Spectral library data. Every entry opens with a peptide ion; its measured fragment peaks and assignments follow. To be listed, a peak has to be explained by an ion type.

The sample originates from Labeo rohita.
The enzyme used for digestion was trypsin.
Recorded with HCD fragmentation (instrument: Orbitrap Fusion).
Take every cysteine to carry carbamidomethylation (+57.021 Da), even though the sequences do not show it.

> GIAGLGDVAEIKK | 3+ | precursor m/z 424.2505
129.10 28 y1-H2O
130.09 8 y1-NH3
143.12 100 a2
147.11 13 y1
171.11 18 b2
242.18 6 int IK
275.21 11 y2
388.29 6 y3
415.18 4 int DVAE
430.25 7 y8²⁺
517.33 4 y4
588.37 16 y5
687.43 6 y6
802.46 8 y7
859.48 35 y8
Match confidence: almost certain, 99%

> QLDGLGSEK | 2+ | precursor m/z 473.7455
129.10 100 y1-H2O
130.09 20 y1-NH3
147.11 29 y1
214.15 19 a2
225.12 16 b2-NH3
258.14 13 y2-H2O
397.17 10 b4-NH3
420.21 45 y4
464.74 48 precursor-H2O²⁺
590.31 26 y6
705.34 44 y7
Match confidence: almost certain, 99%

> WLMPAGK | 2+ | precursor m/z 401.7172
129.10 20 y1-H2O
130.09 7 y1-NH3
141.10 7 int PA-CO
147.11 11 y1
159.09 79 Imm-W
169.10 9 int PA
186.12 8 y2-H2O
204.13 33 y2
226.12 11 int PAG
272.17 46 a2
275.17 19 y3
300.14 7 int MPA
300.17 9 b2
354.21 8 y4-H2O
372.22 100 y4
393.20 26 precursor-NH3²⁺
503.26 35 y5
616.34 13 y6
Match confidence: almost certain, 99%

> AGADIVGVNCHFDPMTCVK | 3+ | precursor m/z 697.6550
110.07 19 Imm-H
120.08 25 Imm-F
129.06 29 b2
129.10 25 y1-H2O
147.11 21 y1
200.10 22 b3
244.09 26 int GAD
315.13 82 b4
400.22 43 a5
428.21 25 b5
507.26 15 y4
704.79 20 y11²⁺
735.35 82 y6
782.83 100 y13²⁺
832.37 72 y14²⁺
850.38 23 y7
888.91 18 y15²⁺
997.44 25 y8
1134.50 15 y9
Match confidence: almost certain, 99%

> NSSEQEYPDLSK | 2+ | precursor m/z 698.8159
129.10 7 y1-H2O
136.07 7 Imm-Y
147.11 8 y1
174.09 33 a2
189.09 6 int SE-CO
199.07 7 int SE-H2O
202.08 50 b2
213.09 10 int PD
217.08 8 int SE
234.14 23 y2
240.10 7 int EQ-H2O
258.11 10 int EQ
271.10 13 b3-H2O
326.17 8 int PDL
347.23 18 y3
400.14 10 b4-H2O
413.20 8 int PDLS
462.25 7 y4
541.29 7 y5-H2O
559.30 100 y5
722.36 47 y6
833.39 8 y7-H2O
851.41 33 y7
962.44 25 y8-NH3
979.46 22 y8
1090.50 6 y9-H2O
1108.50 21 y9
1195.53 28 y10
Match confidence: almost certain, 99%